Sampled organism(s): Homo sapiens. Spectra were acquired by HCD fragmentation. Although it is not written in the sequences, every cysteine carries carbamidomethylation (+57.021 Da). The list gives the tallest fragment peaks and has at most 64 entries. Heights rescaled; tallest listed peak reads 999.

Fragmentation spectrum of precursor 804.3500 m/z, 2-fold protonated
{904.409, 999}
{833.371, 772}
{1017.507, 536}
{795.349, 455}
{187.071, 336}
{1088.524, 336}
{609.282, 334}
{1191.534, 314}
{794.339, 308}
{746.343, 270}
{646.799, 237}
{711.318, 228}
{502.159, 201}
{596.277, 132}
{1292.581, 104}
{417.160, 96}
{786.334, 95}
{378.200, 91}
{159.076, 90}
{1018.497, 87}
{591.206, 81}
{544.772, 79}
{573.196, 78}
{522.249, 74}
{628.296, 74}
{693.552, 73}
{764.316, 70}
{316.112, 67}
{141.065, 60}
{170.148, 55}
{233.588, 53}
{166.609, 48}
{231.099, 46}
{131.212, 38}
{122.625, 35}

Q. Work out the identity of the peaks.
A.
378.200 y4
522.249 y6 +GS
609.282 y7 +S
746.343 y8 +H
833.371 y9 +S
904.409 y10 +A
1017.507 y11 +L
1088.524 y12 +A
544.772 y12^2+
591.206 b5
502.159 b4-H2O
573.196 b5-H2O
231.099 a2
795.349 p-H2O^2+
141.065 internal AS-H2O
159.076 internal AS

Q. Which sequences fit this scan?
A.
* EETCALASHSGSSGSK (confidence 0.99)

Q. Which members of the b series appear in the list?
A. b5.

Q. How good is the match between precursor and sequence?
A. Calculated m/z 804.3519 implies an error of -2.4 ppm.